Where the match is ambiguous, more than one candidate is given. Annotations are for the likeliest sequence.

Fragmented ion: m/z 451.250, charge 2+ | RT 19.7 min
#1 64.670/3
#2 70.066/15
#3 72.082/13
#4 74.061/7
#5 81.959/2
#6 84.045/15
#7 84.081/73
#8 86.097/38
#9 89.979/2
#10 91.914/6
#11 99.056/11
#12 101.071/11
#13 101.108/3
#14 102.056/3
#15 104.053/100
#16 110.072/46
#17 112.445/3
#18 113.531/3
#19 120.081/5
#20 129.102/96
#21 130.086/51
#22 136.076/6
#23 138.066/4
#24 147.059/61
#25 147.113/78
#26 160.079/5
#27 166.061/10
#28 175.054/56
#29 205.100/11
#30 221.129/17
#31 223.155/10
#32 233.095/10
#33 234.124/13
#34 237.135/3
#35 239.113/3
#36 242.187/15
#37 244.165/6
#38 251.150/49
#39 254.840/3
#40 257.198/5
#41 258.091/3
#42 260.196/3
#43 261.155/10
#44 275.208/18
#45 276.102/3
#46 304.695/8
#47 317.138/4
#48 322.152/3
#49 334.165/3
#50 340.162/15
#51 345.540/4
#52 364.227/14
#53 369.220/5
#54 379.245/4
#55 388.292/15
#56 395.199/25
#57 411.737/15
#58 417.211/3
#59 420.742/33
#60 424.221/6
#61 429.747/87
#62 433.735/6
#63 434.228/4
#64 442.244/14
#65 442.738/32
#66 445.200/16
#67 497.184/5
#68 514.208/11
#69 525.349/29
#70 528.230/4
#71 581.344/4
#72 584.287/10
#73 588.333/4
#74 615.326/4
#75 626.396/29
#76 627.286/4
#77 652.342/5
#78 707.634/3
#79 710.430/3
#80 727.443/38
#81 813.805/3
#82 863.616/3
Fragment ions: y1 147.113 | y2 275.208 | y3 388.292 | y4 525.349 | y5 626.396 | y6 727.443 | y6²⁺ 364.227 | b1 175.054 | b2 276.102 | b4 514.208 | b5 627.286 | y1-H2O 129.102 | y1-NH3 130.086 | y2-H2O 257.198 | y5-H2O²⁺ 304.695 | b2-H2O 258.091 | a1 147.059 | p-H2O²⁺ 442.244 | p-NH3²⁺ 442.738 | internal HL-CO 223.155 | internal TH 239.113 | internal LK 242.187 | internal HL 251.150 | internal TTH-H2O 322.152 | internal TTH 340.162 | internal HLK 379.245 | imm(T) 74.061 | imm(K-NH3) 84.081 | imm(L/I) 86.097 | imm(K) 101.108 | imm(M) 104.053 | imm(H) 110.072
Candidate: [+43.0058]-MTTHLKK, probability 99%
Chemical formula: C38H68N12O11S
Monoisotopic mass: 900.4851 Da
Intensity explained: 67%
Source protein: Small ubiquitin-related modifier 1 (SUMO1, P63165)
Protein's organism: Homo sapiens

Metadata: The sample was sourced from Homo sapiens. Conditions of this sample: strain: U2OS; treatment: hydroxyurea; time: 2 h; extract: His10-SUMO-2 conjugate purification (denaturing). Cleavage enzyme: trypsin. Fragmented by HCD.